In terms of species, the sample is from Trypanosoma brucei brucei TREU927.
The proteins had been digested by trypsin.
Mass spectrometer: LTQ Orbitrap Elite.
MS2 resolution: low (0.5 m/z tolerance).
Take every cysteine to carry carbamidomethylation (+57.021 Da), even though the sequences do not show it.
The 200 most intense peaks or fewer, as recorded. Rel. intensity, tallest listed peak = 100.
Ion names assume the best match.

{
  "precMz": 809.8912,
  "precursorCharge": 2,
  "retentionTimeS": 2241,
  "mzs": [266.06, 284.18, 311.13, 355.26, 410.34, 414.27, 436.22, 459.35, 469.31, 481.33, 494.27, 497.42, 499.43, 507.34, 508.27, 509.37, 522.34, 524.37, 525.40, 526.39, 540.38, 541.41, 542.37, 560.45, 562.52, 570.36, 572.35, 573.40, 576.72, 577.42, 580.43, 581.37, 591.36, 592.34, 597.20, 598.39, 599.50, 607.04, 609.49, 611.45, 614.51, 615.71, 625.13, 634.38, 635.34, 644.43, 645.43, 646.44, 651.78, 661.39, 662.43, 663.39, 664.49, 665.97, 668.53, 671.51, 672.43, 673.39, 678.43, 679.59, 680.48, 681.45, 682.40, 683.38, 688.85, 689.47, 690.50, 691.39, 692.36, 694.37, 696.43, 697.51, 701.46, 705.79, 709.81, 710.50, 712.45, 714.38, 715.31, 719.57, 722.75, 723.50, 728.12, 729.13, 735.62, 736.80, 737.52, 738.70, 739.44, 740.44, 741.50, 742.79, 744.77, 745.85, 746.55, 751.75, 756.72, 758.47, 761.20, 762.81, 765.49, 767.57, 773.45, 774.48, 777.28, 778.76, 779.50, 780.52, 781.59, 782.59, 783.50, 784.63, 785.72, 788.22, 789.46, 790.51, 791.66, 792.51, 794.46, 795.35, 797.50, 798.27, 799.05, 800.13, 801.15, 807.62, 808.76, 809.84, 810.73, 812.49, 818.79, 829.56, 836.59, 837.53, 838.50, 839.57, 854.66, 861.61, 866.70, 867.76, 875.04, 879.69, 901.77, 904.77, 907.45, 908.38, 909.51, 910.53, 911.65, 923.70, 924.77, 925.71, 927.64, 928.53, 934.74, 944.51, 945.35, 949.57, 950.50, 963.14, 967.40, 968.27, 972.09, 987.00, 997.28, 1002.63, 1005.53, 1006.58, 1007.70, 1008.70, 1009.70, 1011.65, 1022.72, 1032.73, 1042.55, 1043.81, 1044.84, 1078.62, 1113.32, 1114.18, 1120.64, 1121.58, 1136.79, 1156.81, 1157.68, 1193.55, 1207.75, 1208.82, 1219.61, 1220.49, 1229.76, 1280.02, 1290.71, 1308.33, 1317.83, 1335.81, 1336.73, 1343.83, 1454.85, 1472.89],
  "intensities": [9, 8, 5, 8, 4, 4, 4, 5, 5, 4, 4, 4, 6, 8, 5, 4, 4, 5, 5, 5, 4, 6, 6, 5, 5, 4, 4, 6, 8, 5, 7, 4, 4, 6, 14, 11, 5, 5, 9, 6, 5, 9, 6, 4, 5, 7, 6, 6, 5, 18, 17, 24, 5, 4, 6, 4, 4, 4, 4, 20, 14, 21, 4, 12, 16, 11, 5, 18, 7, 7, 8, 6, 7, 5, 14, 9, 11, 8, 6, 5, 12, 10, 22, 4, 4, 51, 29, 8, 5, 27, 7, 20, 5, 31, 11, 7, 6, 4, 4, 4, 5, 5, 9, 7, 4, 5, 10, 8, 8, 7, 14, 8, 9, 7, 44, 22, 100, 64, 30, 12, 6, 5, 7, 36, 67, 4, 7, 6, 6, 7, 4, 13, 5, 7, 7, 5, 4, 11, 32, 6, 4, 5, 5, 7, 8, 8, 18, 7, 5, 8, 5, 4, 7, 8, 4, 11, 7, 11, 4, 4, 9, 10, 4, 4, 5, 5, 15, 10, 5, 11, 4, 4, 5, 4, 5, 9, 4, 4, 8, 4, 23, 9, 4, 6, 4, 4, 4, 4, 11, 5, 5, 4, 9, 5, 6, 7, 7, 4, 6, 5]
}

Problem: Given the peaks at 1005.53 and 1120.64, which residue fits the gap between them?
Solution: The residue matching the gap of 115.11 is aspartate (D), residue mass 115.03.

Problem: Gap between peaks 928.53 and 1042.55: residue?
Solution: The match is asparagine (N): gap 114.02, residue mass 114.04.

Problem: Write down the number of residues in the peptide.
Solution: Length: 16 residues.

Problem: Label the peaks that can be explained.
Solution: 577.42 -> y4, 691.39 -> y5, 861.61 -> y7, 1005.53 -> y9, 1120.64 -> y10, 1219.61 -> y11, 1290.71 -> y12, 681.45 -> y13++, 499.43 -> b6, 614.51 -> b7, 671.51 -> b8, 758.47 -> b9, 829.56 -> b10, 928.53 -> b11, 1042.55 -> b12, 1472.89 -> b15, 773.45 -> y6-NH3, 481.33 -> b6-H2O, 740.44 -> b9-H2O, 801.15 -> parent-H2O++, 692.36 -> y5 isotope, 741.50 -> b9-H2O isotope, 1006.58 -> y9 isotope, 1121.58 -> y10 isotope, 1220.49 -> y11 isotope

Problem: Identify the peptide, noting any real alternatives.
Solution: SLGAAVDGSAVNDWEK
How sure: 0.99